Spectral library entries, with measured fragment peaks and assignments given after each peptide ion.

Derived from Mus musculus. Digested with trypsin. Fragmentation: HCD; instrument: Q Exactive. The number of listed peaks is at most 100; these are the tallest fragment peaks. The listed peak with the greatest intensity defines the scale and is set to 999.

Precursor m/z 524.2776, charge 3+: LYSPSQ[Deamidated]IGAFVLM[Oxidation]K
-----
mz=113.059 rel=36,
mz=115.086 rel=38,
mz=119.049 rel=60,
mz=120.080 rel=999 annotation=F immonium,
mz=124.080 rel=109,
mz=129.065 rel=59,
mz=129.102 rel=187 annotation=y1-H2O,
mz=130.049 rel=61,
mz=130.086 rel=84 annotation=y1-NH3,
mz=131.070 rel=67,
mz=133.080 rel=39,
mz=133.085 rel=819,
mz=136.075 rel=687 annotation=Y immonium,
mz=146.093 rel=48,
mz=147.112 rel=151 annotation=y1,
mz=155.098 rel=76,
mz=157.096 rel=179,
mz=167.081 rel=172,
mz=169.133 rel=51,
mz=171.112 rel=88,
mz=175.118 rel=124,
mz=177.111 rel=329,
mz=180.101 rel=216,
mz=185.091 rel=305,
mz=191.117 rel=122,
mz=197.128 rel=112,
mz=199.070 rel=72,
mz=199.180 rel=40,
mz=202.118 rel=49,
mz=204.242 rel=348,
mz=204.255 rel=191,
mz=212.138 rel=83,
mz=213.159 rel=55,
mz=215.138 rel=50,
mz=217.081 rel=74,
mz=219.112 rel=93,
mz=219.148 rel=223,
mz=221.137 rel=41,
mz=230.149 rel=223 annotation=y2-CH4SO,
mz=231.112 rel=37,
mz=236.102 rel=71,
mz=242.148 rel=40 annotation=internal IGA,
mz=243.133 rel=50,
mz=244.099 rel=40,
mz=247.143 rel=144,
mz=249.159 rel=502 annotation=a2,
mz=251.101 rel=91,
mz=254.113 rel=207 annotation=internal SPS-H2O,
mz=261.126 rel=179,
mz=272.124 rel=88 annotation=internal SPS,
mz=276.134 rel=306 annotation=internal GAF,
mz=277.154 rel=205 annotation=b2,
mz=294.147 rel=553 annotation=y2,
mz=296.123 rel=310 annotation=internal PSQ[Deamidated]-H2O,
mz=302.878 rel=98,
mz=312.155 rel=61,
mz=314.133 rel=353 annotation=internal PSQ[Deamidated],
mz=318.180 rel=80 annotation=internal AFV,
mz=327.187 rel=52 annotation=y5++,
mz=343.233 rel=311 annotation=y3-CH4SO,
mz=347.207 rel=81,
mz=355.159 rel=42,
mz=360.226 rel=41 annotation=internal FVL,
mz=364.186 rel=133 annotation=b3,
mz=365.145 rel=44,
mz=375.202 rel=207 annotation=internal GAFV,
mz=383.155 rel=169,
mz=389.217 rel=45 annotation=y3-H2O,
mz=399.222 rel=60,
mz=401.166 rel=201 annotation=internal SPSQ[Deamidated],
mz=407.231 rel=663 annotation=y3,
mz=427.217 rel=108 annotation=internal PSQ[Deamidated]I,
mz=442.302 rel=250 annotation=y4-CH4SO,
mz=460.291 rel=68,
mz=486.253 rel=52,
mz=488.286 rel=72 annotation=y4-H2O,
mz=496.238 rel=59,
mz=506.301 rel=375 annotation=y4,
mz=514.249 rel=100,
mz=530.259 rel=76 annotation=b5-H2O,
mz=546.221 rel=37,
mz=548.271 rel=38 annotation=b5,
mz=571.322 rel=39,
mz=577.816 rel=100,
mz=589.370 rel=299 annotation=y5-CH4SO,
mz=634.354 rel=78,
mz=641.291 rel=76,
mz=649.318 rel=53 annotation=a6,
mz=653.367 rel=327 annotation=y5,
mz=659.302 rel=210 annotation=b6-H2O,
mz=660.405 rel=131 annotation=y6-CH4SO,
mz=677.313 rel=241 annotation=b6,
mz=717.427 rel=475 annotation=y7-CH4SO,
mz=724.406 rel=98 annotation=y6,
mz=748.416 rel=38,
mz=781.425 rel=433 annotation=y7,
mz=829.406 rel=42 annotation=b8-H2O,
mz=830.509 rel=62 annotation=y8-CH4SO,
mz=894.509 rel=41 annotation=y8,
mz=1110.581 rel=36 annotation=y10
-----
ID confidence: firm, 99%